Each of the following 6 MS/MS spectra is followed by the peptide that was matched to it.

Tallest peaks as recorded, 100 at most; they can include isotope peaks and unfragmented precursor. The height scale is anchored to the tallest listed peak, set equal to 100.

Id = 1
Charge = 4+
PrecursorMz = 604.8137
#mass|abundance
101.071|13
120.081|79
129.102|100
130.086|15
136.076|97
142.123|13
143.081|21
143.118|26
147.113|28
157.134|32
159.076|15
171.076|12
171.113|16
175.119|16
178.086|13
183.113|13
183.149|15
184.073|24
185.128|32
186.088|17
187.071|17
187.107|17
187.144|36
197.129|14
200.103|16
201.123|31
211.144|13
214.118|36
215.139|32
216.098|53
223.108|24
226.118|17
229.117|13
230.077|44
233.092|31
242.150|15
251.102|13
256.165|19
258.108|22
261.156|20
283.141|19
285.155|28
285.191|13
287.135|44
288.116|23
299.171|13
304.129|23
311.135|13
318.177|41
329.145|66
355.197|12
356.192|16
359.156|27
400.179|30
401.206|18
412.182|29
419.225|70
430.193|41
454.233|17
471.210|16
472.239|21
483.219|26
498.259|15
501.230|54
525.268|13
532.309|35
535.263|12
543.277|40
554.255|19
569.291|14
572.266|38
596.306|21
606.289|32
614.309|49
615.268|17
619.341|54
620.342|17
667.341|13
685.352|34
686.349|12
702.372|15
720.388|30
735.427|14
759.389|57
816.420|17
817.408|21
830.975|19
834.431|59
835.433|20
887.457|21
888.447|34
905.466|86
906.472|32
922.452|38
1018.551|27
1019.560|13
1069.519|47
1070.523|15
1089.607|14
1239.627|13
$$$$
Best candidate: ITDAAAAAVNDVTNALANTSLTGNK, 99%
Calculated monoisotopic mass: 2415.2241 Da | Bond coverage: 17 of 24 | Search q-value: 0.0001 | Protein match: Grp1p (NCU07735, Q7S8Q6) | Protein positions: 8-32 | Species: Neurospora crassa
Peak assignments: y1-H2O (129.102) | y1-NH3 (130.086) | y1 (147.113) | a2 (187.144) | b2-H2O (197.129) | int(AAA) (214.118) | b2 (215.139) | int(AAV) (242.150) | int(ALA) (256.165) | int(DAA) (258.108) | y2 (261.156) | int(AVN) (285.155) | int(TNA) (287.135) | int(NAL) (299.171) | y3 (318.177) | int(VND) (329.145) | int(AAVN) (356.192) | int(TDAA) (359.156) | b4 (401.206) | y4 (419.225) | int(NDVT) (430.193) | b5-H2O (454.233) | b5 (472.239) | b6-H2O (525.268) | y5 (532.309) | b6 (543.277) | b7-H2O (596.306) | b7 (614.309) | y6 (619.341) | y6 iso1 (620.342) | b8-H2O (667.341) | b8 (685.352) | b8 iso1 (686.349) | y14^2 (702.372) | y7 (720.388) | y8-H2O (816.420) | y8-NH3 (817.408) | y8 (834.431) | y8 iso1 (835.433) | y9-H2O (887.457) | y9-NH3 (888.447) | y9 (905.466) | y9 iso1 (906.472) | y10 (1018.551) | y10 iso1 (1019.560)

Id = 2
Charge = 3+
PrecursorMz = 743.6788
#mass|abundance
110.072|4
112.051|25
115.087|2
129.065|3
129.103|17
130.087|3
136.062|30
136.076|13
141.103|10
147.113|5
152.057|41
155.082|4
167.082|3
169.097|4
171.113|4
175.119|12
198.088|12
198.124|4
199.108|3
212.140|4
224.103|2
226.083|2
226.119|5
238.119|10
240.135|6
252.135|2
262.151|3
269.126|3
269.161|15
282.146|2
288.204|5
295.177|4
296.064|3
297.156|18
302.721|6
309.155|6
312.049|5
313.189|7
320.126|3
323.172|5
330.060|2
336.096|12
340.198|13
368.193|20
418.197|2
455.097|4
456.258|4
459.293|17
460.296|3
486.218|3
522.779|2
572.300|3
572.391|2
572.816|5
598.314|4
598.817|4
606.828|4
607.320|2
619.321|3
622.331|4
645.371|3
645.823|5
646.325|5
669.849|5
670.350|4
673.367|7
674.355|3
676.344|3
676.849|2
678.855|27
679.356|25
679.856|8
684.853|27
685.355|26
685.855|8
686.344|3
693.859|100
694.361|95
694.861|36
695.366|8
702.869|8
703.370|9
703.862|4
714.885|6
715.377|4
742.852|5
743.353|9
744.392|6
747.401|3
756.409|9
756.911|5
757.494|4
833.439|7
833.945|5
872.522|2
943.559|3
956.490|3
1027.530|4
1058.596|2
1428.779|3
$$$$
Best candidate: AGS[Phospho]VAPGT[Phospho]PTTADADGKLPSKK, 99%
Calculated monoisotopic mass: 2228.0127 Da | Bond coverage: 8 of 21 | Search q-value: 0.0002 | Protein match: Transcription initiation factor TFIID subunit 4 (NCU03480, Q1K508) | Protein positions: 720-741 | Species: Neurospora crassa
Peak assignments: b2 (129.065) | y1-H2O (129.103) | y1-NH3 (130.087) | y1 (147.113) | b3-H3PO4 (198.088) | b3 (296.064) | b4-H3PO4 (297.156) | b5-H3PO4 (368.193) | y4 (459.293) | y4 iso1 (460.296) | y12-H2O^2 (606.828) | y12-NH3^2 (607.320) | y14^2 (714.885) | y15-H3PO4^2 (756.409) | y15-H3PO4^2 iso1 (756.911) | y7 (757.494) | y17-H3PO4^2 (833.439) | y17-H3PO4^2 iso1 (833.945) | y8 (872.522) | y9 (943.559) | y14 (1428.779)

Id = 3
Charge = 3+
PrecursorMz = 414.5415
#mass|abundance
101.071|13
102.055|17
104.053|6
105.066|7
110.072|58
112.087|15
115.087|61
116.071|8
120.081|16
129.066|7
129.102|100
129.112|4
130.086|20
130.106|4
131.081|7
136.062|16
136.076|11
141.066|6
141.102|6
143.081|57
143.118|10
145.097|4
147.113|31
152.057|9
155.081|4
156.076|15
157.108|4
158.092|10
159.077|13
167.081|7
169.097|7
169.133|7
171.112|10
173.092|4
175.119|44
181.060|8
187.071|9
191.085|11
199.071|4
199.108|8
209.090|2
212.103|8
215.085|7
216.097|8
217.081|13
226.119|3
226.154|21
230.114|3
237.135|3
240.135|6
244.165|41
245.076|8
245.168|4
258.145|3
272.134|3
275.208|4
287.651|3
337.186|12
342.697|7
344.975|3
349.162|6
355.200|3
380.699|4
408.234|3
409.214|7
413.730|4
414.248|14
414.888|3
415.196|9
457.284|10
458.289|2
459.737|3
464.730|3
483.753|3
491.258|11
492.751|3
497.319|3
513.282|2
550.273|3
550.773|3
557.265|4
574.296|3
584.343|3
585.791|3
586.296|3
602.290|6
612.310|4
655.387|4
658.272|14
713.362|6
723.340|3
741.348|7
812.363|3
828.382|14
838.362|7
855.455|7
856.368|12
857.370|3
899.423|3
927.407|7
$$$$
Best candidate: AADEADRAPTPK, 99%
Calculated monoisotopic mass: 1240.6048 Da | Bond coverage: 6 of 11 | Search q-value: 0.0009 | Protein match: pH-response transcription factor pacc-1 (pacc-1, Q7RVQ8) | Protein positions: 503-514 | Species: Neurospora crassa
Peak assignments: immonium E (102.055) | immonium R-NH3 (112.087) | a2 (115.087) | y1-H2O (129.102) | immonium R (129.112) | y1-NH3 (130.086) | y1-H2O iso1 (130.106) | b2 (143.081) | y1 (147.113) | y2-H2O (226.154) | a3 (230.114) | y2 (244.165) | y2 iso1 (245.168) | y9-H2O^2 (483.753) | y9^2 (492.751) | y10^2 (550.273) | y10^2 iso1 (550.773) | y11^2 (585.791) | y11^2 iso1 (586.296) | y8 (855.455)

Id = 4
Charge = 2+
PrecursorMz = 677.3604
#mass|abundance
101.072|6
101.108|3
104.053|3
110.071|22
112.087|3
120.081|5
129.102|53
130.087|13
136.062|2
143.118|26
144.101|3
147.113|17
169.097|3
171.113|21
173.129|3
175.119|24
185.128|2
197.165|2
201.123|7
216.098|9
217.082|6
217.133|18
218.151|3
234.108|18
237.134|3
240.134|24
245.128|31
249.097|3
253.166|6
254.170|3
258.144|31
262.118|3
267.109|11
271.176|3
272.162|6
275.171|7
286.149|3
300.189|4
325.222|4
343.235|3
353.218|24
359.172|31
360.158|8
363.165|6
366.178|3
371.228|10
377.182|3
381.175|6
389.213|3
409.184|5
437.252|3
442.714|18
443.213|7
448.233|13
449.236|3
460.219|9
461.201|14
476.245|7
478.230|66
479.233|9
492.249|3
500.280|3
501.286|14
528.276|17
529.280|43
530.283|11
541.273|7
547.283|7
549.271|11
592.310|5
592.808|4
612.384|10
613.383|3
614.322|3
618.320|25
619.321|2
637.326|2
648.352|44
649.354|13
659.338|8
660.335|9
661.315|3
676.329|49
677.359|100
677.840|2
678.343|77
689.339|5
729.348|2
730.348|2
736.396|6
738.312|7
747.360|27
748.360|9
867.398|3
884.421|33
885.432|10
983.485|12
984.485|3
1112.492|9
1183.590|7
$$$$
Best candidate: AVSLVHEAASNGAK, 99%
Calculated monoisotopic mass: 1352.7048 Da | Bond coverage: 12 of 13 | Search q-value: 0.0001 | Protein match: Arylacetonitrilase (B23G1.100, V5IPE4) | Protein positions: 26-39 | Species: Neurospora crassa
Peak assignments: immonium K (101.108) | immonium H (110.071) | y1-H2O (129.102) | y1-NH3 (130.087) | a2 (143.118) | y1 (147.113) | b2 (171.113) | y2-NH3 (201.123) | y2 (218.151) | int(VH) (237.134) | b3-H2O (240.134) | int(HE-H2O) (249.097) | b3 (258.144) | int(HE) (267.109) | y3 (275.171) | int(VSL) (300.189) | a4 (343.235) | b4-H2O (353.218) | int(VHE) (366.178) | b4 (371.228) | y4 (389.213) | int(HEAA) (409.184) | int(SLVH) (437.252) | y9^2 (442.714) | y9^2 iso1 (443.213) | y5 (476.245) | y10^2 (492.249) | y6 (547.283) | y12^2 (592.310) | y12^2 iso1 (592.808) | y7 (618.320) | y7 iso1 (619.321) | parent^2 (677.359) | y8-H2O (729.348) | b7 (736.396) | y8 (747.360) | y8 iso1 (748.360) | y9-NH3 (867.398) | y9 (884.421) | y9 iso1 (885.432) | y10 (983.485) | y10 iso1 (984.485)

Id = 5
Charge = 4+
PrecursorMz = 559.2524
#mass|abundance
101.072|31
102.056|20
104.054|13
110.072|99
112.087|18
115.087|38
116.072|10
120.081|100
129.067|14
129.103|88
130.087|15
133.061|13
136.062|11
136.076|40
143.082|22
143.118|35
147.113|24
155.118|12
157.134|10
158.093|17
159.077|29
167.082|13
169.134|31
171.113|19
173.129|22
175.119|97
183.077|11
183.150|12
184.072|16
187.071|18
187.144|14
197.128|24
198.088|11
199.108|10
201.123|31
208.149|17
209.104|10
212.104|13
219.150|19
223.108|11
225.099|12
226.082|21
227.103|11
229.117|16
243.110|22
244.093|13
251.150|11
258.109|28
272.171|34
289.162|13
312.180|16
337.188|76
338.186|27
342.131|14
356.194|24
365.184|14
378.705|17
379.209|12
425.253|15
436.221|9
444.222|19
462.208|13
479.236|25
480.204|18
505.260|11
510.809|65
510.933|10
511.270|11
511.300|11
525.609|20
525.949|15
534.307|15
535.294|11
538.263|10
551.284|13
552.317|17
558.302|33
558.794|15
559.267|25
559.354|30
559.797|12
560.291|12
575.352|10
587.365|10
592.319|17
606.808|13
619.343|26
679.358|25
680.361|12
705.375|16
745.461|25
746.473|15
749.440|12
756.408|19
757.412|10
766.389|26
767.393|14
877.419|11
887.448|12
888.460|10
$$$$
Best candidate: [Gln->pyro-Glu]-QAS[Phospho]LDAGGNQQTIMHGHIHR, 95%
Calculated monoisotopic mass: 2232.9848 Da | Bond coverage: 8 of 19 | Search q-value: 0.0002 | Protein match: Cystathionine gamma-synthase (met-7, P38675) | Protein positions: 198-217 | Species: Neurospora crassa
Peak assignments: immonium Q (101.072) | immonium M (104.054) | immonium H (110.072) | immonium R-NH3 (112.087) | y1-NH3 (158.093) | y1 (175.119) | b2 (183.077) | int(DAG) (244.093) | y2 (312.180) | b4-H3PO4 (365.184) | y6^2 (378.705) | y6^2 iso1 (379.209) | y7^2 (444.222) | b5-H3PO4 (480.204) | y9^2 (551.284) | y10-NH3^2 (606.808) | y5 (619.343) | y11^2 (679.358) | y6 (756.408) | y6 iso1 (757.412) | y16-H2O^2 (877.419) | y7 (887.448)

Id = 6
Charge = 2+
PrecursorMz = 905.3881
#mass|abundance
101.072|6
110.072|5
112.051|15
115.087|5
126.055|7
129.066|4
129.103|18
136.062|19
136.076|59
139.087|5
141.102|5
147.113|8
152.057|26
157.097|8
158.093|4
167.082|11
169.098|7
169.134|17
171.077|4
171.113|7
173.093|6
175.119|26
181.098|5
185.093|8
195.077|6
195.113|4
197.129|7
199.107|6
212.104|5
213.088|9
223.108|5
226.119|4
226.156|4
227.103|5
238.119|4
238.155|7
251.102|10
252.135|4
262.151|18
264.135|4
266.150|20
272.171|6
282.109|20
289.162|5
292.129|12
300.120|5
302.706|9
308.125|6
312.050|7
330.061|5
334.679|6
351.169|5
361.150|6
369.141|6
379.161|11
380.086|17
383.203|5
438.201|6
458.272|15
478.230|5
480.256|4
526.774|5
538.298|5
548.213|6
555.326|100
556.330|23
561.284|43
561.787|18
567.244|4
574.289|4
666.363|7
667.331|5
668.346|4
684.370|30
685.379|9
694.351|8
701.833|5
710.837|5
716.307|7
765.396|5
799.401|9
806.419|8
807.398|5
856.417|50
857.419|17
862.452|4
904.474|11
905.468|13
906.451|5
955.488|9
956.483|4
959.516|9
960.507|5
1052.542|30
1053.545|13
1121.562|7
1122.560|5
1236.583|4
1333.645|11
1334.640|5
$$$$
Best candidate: AGYSPDS[Phospho]PVGDEPPVSR, 99%
Calculated monoisotopic mass: 1808.7618 Da | Bond coverage: 12 of 16 | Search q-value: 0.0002 | Protein match: J domain-containing protein (NCU05199, V5IMV3) | Protein positions: 226-242 | Species: Neurospora crassa
Peak assignments: a2 (101.072) | b2 (129.066) | int(VG-CO) (129.103) | immonium Y (136.076) | int(VG) (157.097) | y1-NH3 (158.093) | int(SP-H2O) (167.082) | int(PV-CO) (169.134) | y1 (175.119) | int(SP) (185.093) | int(PP) (195.113) | int(PV) (197.129) | int(EP-CO) (199.107) | int(PD) (213.088) | int(YS-CO) (223.108) | int(EP) (227.103) | int(YS) (251.102) | y2 (262.151) | a3 (264.135) | int(SPD-H2O) (282.109) | b3 (292.129) | int(SPD) (300.120) | int(GYS) (308.125) | a4 (351.169) | b4-H2O (361.150) | b4 (379.161) | int(PDS[Phospho]) (380.086) | y4 (458.272) | y10^2 (526.774) | y5-NH3 (538.298) | y5 (555.326) | y5 iso1 (556.330) | y11-H3PO4^2 (561.284) | y11-H3PO4^2 iso1 (561.787) | y6-H2O (666.363) | y6 (684.370) | y6 iso1 (685.379) | y14-H3PO4^2 (710.837) | y13^2 (716.307) | y7 (799.401) | y8 (856.417) | y8 iso1 (857.419) | y9 (955.488) | y9 iso1 (956.483) | y10 (1052.542) | y10 iso1 (1053.545) | y11-H3PO4 (1121.562) | y11-H3PO4 iso1 (1122.560) | y12-H3PO4 (1236.583) | y13-H3PO4 (1333.645) | y13-H3PO4 iso1 (1334.640)

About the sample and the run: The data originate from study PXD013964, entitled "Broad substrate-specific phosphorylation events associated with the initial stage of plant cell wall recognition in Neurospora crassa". Organism: Neurospora crassa. The sample was digested using trypsin. Run on Q Exactive.